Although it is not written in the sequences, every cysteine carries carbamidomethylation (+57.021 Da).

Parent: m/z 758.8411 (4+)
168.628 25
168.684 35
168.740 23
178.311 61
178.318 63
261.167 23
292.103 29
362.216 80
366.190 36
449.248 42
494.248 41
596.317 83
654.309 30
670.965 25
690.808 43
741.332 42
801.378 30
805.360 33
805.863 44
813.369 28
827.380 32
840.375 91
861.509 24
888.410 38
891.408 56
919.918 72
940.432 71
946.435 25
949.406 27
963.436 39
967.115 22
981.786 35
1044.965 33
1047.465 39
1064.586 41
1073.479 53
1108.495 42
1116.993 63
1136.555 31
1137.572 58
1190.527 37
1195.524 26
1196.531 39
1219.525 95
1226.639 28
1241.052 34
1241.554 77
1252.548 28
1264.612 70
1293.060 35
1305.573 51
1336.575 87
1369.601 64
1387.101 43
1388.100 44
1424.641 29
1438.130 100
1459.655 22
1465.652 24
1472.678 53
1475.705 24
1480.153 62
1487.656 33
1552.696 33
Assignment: SRTSFSPCVPQCQTQGSYGSFTEQHR, confident
PTMs: only the fixed ones; Theoretical neutral mass: 3031.3301 Da; Cleavages seen: 22 of 25; From protein: Keratinocyte proline-rich protein (KPRP, Q5T749); Residues: 223-248; Precursor neutral mass: 3031.335 Da
Marked peaks:
261.167	c2+
362.216	c3+
449.248	c4+
596.317	c5+
654.309	z5+
670.965	y17+++
690.808	z12++
741.332	z13++
801.378	z6+
805.360	z14++
805.863	z14++ M+1
813.369	y14++
827.380	c14++
888.410	z7+
891.408	c15++
919.918	c16++
940.432	c8+
946.435	z8+H+
949.406	z16++
963.436	c17++
1044.965	c18++
1047.465	z18++
1073.479	c19++
1108.495	z9+
1116.993	c20++
1136.555	c10+
1190.527	c21++
1195.524	z10+
1196.531	z10+H+
1219.525	z21++
1241.052	c22++
1241.554	c22++ M+1
1252.548	z11+
1264.612	c11+
1293.060	z22++
1305.573	c23++
1336.575	z23++
1369.601	c24++
1387.101	z24++
1424.641	c12+
1438.130	c25++
1552.696	c13+

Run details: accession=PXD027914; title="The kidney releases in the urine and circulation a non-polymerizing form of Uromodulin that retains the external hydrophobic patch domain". The sample was taken from Homo sapiens. Conditions of this sample: method: Orbitrap Fusion Lumos, trypsin digest, EThcD. The protease used was trypsin. Precursors were fragmented using EThcD.